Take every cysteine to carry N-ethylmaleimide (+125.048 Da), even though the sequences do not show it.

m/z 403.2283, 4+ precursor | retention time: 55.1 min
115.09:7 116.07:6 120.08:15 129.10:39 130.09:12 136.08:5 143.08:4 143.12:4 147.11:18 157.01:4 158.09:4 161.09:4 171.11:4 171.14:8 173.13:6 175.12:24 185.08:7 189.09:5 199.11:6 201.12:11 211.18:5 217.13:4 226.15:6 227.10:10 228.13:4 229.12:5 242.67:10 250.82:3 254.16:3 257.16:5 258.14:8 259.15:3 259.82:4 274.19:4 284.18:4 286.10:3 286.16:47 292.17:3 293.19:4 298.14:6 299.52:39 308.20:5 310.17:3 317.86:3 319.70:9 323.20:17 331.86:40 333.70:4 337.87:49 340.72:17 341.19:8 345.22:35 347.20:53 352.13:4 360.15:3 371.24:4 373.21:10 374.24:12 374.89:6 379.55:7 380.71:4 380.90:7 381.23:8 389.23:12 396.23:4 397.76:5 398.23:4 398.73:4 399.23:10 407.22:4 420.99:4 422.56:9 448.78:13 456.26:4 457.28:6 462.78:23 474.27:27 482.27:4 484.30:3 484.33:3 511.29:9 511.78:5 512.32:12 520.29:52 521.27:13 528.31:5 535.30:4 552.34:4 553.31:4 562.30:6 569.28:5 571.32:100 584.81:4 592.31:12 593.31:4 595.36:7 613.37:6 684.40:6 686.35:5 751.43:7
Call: RRPAAKPFDPEAVR
Chance of being right: 0.99
PTMs: none
Calculated monoisotopic mass: 1608.8849 Da
Precursor mass error: -0.5 ppm
Explained intensity: 49%
Protein's organism: Drosophila melanogaster
Order taken from the database: R1-A5, P7-F8
Ion assignments:
y1 175.12
y2 274.19
y3 345.22
y4 474.27
y5 571.32
y5++ 286.16
y6 686.35
b5 552.34
b6++ 340.72
b8++ 462.78
b9++ 520.29
b9+++ 347.20
b10+++ 379.55
b11+++ 422.56
y1-NH3 158.09
y2-NH3 257.16
y4-H2O 456.26
y5-H2O 553.31
y9-NH3++ 521.27
y11-NH3++ 592.31
b9-H2O++ 511.29
b9-NH3++ 511.78
prec-H2O++++ 398.73
internal AA-CO 115.09
internal AA 143.08
internal AV-CO 143.12
internal AV 171.11
internal PE-CO 199.11
internal KP 226.15
internal PE 227.10
internal RP 254.16
internal PEA 298.14
internal PFD 360.15
imm F 120.08

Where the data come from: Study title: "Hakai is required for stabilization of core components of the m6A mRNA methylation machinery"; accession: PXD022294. Taxon: Drosophila melanogaster. Conditions of this sample: strain: S2R+; material: cells; genotype: control knockdown (lacZ dsRNA). Peptides were generated by digestion with trypsin. Spectra from Q Exactive Plus, fragmentation method HCD.